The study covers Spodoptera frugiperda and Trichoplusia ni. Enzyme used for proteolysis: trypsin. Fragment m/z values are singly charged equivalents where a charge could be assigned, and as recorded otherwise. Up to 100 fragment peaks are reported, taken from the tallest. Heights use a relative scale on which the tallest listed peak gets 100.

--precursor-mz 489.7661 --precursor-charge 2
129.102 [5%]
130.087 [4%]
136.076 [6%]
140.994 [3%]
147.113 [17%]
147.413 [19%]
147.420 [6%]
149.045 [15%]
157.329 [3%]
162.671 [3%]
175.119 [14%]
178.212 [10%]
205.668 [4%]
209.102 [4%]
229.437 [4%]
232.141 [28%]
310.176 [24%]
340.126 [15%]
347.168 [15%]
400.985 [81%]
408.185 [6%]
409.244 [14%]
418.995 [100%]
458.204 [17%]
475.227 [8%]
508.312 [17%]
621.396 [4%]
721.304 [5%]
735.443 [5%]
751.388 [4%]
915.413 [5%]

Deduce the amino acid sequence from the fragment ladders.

Precursor at m/z 489.7661 and 2+, hence neutral mass 977.518 Da.

y ions read from the C-terminal end; the starting point is water plus a proton (19.018):
y1 147.113: +128.095 = K
y2 310.176: +163.063 = Y
y3 409.244: +99.068 = V
y4 508.312: +99.068 = V
y5 621.396: +113.084 = L/I
y6 735.443: +114.047 = N
Last y ion to whole peptide (MH+): 243.08 = maybe D + Q, or E + N, or G + W; order not shown

So far the sequence reads <gap 243.08>NLVVYK, with masses in place of the unread parts. Read L as L or I.

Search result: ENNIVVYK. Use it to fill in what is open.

243.08: EN, 243.086 by calculation
Calculated mass 977.518 Da; observed 977.518 Da.

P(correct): 99%
Assigned peaks: 129.102: y1-18, 130.087: y1-17, 136.076: Imm-Y, 147.113: y1, 310.176: y2, 340.126: b3-18, 409.244: y3, 508.312: y4, 621.396: y5, 735.443: y6